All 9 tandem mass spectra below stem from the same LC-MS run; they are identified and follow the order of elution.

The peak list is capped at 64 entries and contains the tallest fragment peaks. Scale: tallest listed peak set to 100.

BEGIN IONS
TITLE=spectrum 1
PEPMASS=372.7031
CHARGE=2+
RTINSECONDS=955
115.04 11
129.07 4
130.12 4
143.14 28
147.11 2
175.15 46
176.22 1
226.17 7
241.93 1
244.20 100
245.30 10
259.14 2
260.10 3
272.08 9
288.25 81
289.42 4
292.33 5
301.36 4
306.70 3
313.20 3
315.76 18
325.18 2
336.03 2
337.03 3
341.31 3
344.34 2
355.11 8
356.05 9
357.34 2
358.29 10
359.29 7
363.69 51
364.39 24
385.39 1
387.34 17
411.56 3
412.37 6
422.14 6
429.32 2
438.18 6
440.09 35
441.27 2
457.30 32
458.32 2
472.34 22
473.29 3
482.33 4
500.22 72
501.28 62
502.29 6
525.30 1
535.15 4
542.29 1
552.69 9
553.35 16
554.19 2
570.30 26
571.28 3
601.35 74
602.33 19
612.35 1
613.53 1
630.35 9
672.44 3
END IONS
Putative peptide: GGENVIR, 95%
Modified residues: none; Formula: C30H53N11O11; Error: -1.3 ppm; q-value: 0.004; Precursor neutral mass: 743.392 Da
Assignments: [(115.04, "b2"), (175.15, "y1"), (226.17, "b3-18"), (244.20, "b3"), (288.25, "y2"), (315.76, "y5(2+)"), (358.29, "b4"), (363.69, "precursor-18(2+)"), (387.34, "y3"), (457.30, "b5"), (458.32, "b5+i"), (553.35, "b6-17"), (554.19, "b6-17+i"), (570.30, "b6"), (571.28, "b6+i"), (630.35, "y5")]

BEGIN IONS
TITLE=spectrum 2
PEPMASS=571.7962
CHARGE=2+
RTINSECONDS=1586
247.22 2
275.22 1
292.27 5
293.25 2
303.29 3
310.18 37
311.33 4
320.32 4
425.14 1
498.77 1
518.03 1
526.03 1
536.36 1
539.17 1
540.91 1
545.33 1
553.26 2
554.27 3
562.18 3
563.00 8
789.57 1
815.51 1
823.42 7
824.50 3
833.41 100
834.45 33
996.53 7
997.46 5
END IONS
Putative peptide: YRPTVTDYK, 95%
Modified residues: none; Formula: C52H79N13O16; Error: +0.9 ppm; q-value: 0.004; Precursor neutral mass: 1141.578 Da
Assignments: [(303.29, "b2-17"), (310.18, "y2"), (320.32, "b2"), (563.00, "precursor-18(2+)"), (823.42, "y7"), (824.50, "y7+i"), (833.41, "b7"), (834.45, "b7+i"), (996.53, "b8"), (997.46, "b8+i")]

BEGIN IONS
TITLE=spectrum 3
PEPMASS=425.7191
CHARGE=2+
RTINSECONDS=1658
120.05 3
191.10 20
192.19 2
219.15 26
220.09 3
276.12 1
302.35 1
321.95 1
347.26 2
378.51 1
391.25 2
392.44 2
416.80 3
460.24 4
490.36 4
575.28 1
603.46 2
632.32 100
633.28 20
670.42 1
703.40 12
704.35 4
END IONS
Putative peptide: FAGDIAEK, 98%
Modified residues: none; Formula: C38H59N9O13; Error: +0.5 ppm; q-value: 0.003; Precursor neutral mass: 849.424 Da
Assignments: [(191.10, "a2"), (219.15, "b2"), (416.80, "precursor-18(2+)"), (460.24, "y4"), (632.32, "y6"), (633.28, "y6+i"), (703.40, "y7"), (704.35, "b7")]

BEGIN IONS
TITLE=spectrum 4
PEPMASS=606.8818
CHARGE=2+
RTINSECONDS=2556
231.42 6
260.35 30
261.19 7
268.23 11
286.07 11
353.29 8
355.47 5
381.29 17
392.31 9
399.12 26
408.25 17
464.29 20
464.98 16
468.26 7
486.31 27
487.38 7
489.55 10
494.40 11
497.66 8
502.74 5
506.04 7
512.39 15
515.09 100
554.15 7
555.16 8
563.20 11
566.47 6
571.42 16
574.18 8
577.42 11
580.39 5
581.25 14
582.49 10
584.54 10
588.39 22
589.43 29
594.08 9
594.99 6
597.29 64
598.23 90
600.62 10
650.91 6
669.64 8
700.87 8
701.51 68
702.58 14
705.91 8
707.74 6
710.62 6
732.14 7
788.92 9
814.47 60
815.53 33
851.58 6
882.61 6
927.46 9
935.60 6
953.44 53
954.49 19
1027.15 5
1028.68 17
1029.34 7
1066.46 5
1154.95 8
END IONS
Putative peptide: AITIISKPELK, 99%
Modified residues: none; Formula: C56H101N13O16; Error: +0.1 ppm; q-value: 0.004; Precursor neutral mass: 1211.749 Da
Assignments: [(260.35, "y2"), (268.23, "b3-18"), (286.07, "b3"), (381.29, "b4-18"), (399.12, "b4"), (464.29, "y8(2+)"), (468.26, "y4-18"), (486.31, "y4"), (487.38, "y4+i"), (494.40, "b5-18"), (512.39, "b5"), (515.09, "y9(2+)"), (571.42, "y10(2+) or a6"), (581.25, "b6-18"), (598.23, "precursor-18(2+)"), (701.51, "y6"), (702.58, "y6+i"), (710.62, "b7-17"), (814.47, "y7"), (815.53, "y7+i"), (927.46, "y8"), (935.60, "b9-18"), (953.44, "b9"), (954.49, "b9+i"), (1028.68, "y9")]

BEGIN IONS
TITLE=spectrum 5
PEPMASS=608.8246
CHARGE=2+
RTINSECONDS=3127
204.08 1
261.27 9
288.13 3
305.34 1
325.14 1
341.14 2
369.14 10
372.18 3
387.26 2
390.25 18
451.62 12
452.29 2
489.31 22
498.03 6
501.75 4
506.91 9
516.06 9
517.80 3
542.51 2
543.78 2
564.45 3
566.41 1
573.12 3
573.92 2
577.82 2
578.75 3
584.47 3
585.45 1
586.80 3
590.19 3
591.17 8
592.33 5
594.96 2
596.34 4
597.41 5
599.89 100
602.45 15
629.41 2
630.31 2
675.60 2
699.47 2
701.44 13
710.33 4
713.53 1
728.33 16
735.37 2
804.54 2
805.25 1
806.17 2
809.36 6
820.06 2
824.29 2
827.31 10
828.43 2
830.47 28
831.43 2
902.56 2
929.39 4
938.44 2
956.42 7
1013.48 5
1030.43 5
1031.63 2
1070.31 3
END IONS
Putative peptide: ADTVEVLVEGGK, 99%
Modified residues: none; Formula: C52H89N13O20; Error: -0.0 ppm; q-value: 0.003; Precursor neutral mass: 1215.635 Da
Assignments: [(261.27, "y3"), (288.13, "b3"), (369.14, "b4-18"), (372.18, "y4-18"), (387.26, "b4"), (390.25, "y4"), (489.31, "y5"), (506.91, "y10-18(2+)"), (516.06, "b5 or y10(2+)"), (597.41, "b6-18"), (599.89, "precursor-18(2+)"), (602.45, "y6"), (701.44, "y7"), (710.33, "b7-18"), (728.33, "b7"), (809.36, "b8-18"), (827.31, "b8"), (828.43, "b8+i"), (830.47, "y8"), (831.43, "y8+i"), (929.39, "y9"), (938.44, "b9-18"), (956.42, "b9"), (1030.43, "y10"), (1031.63, "y10+i")]

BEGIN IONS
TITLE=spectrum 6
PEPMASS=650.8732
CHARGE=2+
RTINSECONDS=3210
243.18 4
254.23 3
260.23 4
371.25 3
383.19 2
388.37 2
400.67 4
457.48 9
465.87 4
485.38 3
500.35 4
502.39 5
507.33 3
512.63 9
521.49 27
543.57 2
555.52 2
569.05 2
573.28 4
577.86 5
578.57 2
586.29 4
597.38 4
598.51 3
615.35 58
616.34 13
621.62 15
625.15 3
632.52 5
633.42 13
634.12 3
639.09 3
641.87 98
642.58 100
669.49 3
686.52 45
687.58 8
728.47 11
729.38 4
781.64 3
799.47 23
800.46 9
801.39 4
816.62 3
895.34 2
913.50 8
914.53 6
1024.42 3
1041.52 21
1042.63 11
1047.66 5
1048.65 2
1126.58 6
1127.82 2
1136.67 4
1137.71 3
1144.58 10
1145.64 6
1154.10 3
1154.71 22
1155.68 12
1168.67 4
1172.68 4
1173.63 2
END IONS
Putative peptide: RPFVDIANQLK, 99%
Modified residues: none; Formula: C59H97N17O16; Error: +1.5 ppm; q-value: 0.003; Precursor neutral mass: 1299.732 Da
Assignments: [(243.18, "y2-17"), (254.23, "b2"), (260.23, "y2"), (371.25, "y3-17"), (383.19, "b3-18"), (388.37, "y3"), (457.48, "b8(2+)"), (485.38, "y4-17"), (500.35, "b4"), (502.39, "y4"), (521.49, "b9(2+)"), (573.28, "y5"), (597.38, "b5-18"), (615.35, "b5"), (616.34, "b5+i"), (641.87, "precursor-18(2+)"), (669.49, "y6-17"), (686.52, "y6"), (687.58, "y6+i"), (728.47, "b6"), (729.38, "b6+i"), (799.47, "b7"), (800.46, "b7+i"), (913.50, "b8"), (914.53, "b8+i"), (1041.52, "b9"), (1042.63, "b9+i"), (1047.66, "y9"), (1048.65, "y9+i"), (1136.67, "b10-18"), (1144.58, "y10"), (1145.64, "y10+i"), (1154.71, "b10"), (1155.68, "b10+i")]

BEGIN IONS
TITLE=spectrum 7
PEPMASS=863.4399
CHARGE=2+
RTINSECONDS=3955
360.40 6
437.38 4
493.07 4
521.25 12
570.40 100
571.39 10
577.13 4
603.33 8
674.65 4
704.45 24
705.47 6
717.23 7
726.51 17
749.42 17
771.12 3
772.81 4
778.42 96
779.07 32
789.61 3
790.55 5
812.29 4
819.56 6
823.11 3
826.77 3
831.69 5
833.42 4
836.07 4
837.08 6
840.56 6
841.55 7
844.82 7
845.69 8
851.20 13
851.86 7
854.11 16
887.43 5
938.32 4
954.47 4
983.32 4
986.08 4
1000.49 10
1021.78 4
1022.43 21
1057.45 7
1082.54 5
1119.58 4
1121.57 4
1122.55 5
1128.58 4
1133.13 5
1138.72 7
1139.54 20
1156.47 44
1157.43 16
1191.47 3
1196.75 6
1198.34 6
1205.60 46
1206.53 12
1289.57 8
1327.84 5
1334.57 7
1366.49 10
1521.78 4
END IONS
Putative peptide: GIPMMNQDIGVPLGQR, 99%
Modified residues: none; Formula: C73H124N22O22S2; Error: -2.9 ppm; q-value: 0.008; Precursor neutral mass: 1724.865 Da
Assignments: [(360.40, "y3"), (570.40, "y5"), (571.39, "y5+i"), (726.51, "y7"), (778.42, "y14(2+)"), (854.11, "precursor-18(2+)"), (887.43, "b8"), (954.47, "y9"), (983.32, "b9-17"), (1000.49, "b9"), (1057.45, "b10"), (1082.54, "y10"), (1128.58, "a11"), (1139.54, "b11-17"), (1156.47, "b11"), (1157.43, "b11+i"), (1196.75, "y11"), (1327.84, "y12"), (1366.49, "b13")]

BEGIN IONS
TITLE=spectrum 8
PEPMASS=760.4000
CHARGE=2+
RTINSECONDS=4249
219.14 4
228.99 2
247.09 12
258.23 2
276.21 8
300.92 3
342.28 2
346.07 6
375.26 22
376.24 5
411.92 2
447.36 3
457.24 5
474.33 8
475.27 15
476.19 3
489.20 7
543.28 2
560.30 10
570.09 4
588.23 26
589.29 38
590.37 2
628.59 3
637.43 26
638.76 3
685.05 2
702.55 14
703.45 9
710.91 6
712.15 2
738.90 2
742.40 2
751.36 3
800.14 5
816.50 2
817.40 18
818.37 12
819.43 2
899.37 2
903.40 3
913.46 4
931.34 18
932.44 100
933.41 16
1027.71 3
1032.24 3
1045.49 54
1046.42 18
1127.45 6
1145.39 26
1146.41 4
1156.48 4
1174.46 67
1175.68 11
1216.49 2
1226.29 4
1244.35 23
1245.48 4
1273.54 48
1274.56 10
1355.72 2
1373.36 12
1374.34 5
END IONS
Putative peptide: VFVEIDDIDVVEK, 99%
Modified residues: none; Formula: C69H110N14O24; Error: +2.4 ppm; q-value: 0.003; Precursor neutral mass: 1518.785 Da
Assignments: [(219.14, "a2"), (247.09, "b2"), (258.23, "y2-18"), (276.21, "y2"), (346.07, "b3"), (375.26, "y3"), (376.24, "y3+i"), (447.36, "a4"), (474.33, "y4"), (475.27, "b4"), (476.19, "b4+i"), (560.30, "a5"), (570.09, "b5-18"), (588.23, "b5"), (589.29, "y5"), (590.37, "y5+i"), (637.43, "y11(2+)"), (702.55, "y6"), (710.91, "y12(2+)"), (751.36, "precursor-18(2+)"), (817.40, "y7"), (903.40, "a8"), (913.46, "b8-18"), (931.34, "b8"), (932.44, "y8"), (933.41, "y8+i"), (1045.49, "y9"), (1127.45, "b10-18"), (1145.39, "b10"), (1146.41, "b10+i"), (1156.48, "y10-18"), (1174.46, "y10"), (1273.54, "y11"), (1274.56, "y11+i"), (1355.72, "b12-18")]

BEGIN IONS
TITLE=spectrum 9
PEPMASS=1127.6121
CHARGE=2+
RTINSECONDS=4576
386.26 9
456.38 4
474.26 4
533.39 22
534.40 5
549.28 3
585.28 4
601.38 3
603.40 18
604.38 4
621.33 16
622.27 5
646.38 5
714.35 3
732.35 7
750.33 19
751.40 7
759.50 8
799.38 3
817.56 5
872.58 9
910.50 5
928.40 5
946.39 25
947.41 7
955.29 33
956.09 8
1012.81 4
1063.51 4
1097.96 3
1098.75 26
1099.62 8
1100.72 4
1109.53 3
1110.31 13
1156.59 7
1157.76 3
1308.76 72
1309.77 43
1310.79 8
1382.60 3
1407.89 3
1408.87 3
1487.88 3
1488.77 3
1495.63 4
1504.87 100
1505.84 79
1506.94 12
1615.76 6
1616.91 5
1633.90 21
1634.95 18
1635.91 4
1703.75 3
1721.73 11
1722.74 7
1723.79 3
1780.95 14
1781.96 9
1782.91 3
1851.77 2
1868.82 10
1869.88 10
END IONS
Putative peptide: [Acetyl]-STDKFEPVPLPEILIFPNR, 99%
Modified residues: acetylation on the N-terminus; Formula: C106H164N24O30; Error: +2.3 ppm; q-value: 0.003; Precursor neutral mass: 2253.210 Da
Assignments: [(386.26, "y3"), (474.26, "b4"), (533.39, "y4"), (534.40, "y4+i"), (603.40, "b5-18"), (621.33, "b5"), (622.27, "b5+i"), (646.38, "y5"), (732.35, "b6-18"), (750.33, "b6"), (751.40, "b6+i"), (759.50, "y6"), (817.56, "y14(2+)"), (872.58, "y7"), (928.40, "b8-18"), (946.39, "b8"), (947.41, "b8+i"), (955.29, "y16(2+)"), (1012.81, "y17(2+)"), (1098.75, "y9"), (1099.62, "y9+i"), (1156.59, "b10"), (1157.76, "b10+i"), (1308.76, "y11"), (1309.77, "y11+i"), (1382.60, "b12"), (1407.89, "y12"), (1408.87, "y12+i"), (1487.88, "y13-17"), (1488.77, "y13-17+i"), (1495.63, "b13"), (1504.87, "y13"), (1505.84, "y13+i"), (1633.90, "y14"), (1634.95, "y14+i"), (1780.95, "y15"), (1781.96, "y15+i"), (1868.82, "b16"), (1869.88, "b16+i")]

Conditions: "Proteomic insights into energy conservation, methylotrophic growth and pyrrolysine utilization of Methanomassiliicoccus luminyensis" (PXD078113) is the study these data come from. This one is from Methanomassiliicoccus luminyensis B10. The study compares the proteome of the hydrogen-dependent methylotrophic methanogen Methanomassiliicoccus luminyensis grown on different methyl substrates (methanol, methanol plus acetate, methanol plus trimethylamine, trimethylamine alone) in triplicate cultures. It examines methyltransferases, energy conservation complexes and pyrrolysine utilization, including amber codon readthrough. Sample conditions: strain: B10 (DSM 25720); material: cell pellet; medium: Mpt1 medium with 16.7 mM trimethylamine; setting: anoxic batch culture, H2/CO2 80:20, 37 °C, dark; time: early exponential growth phase; extract: whole-cell protein, SDS-PAGE in-gel digest. The peptides result from digestion with trypsin. Acquisition details: instrument LTQ Orbitrap, fragmentation CID. The fragment scans are low resolution (about ±0.5 m/z).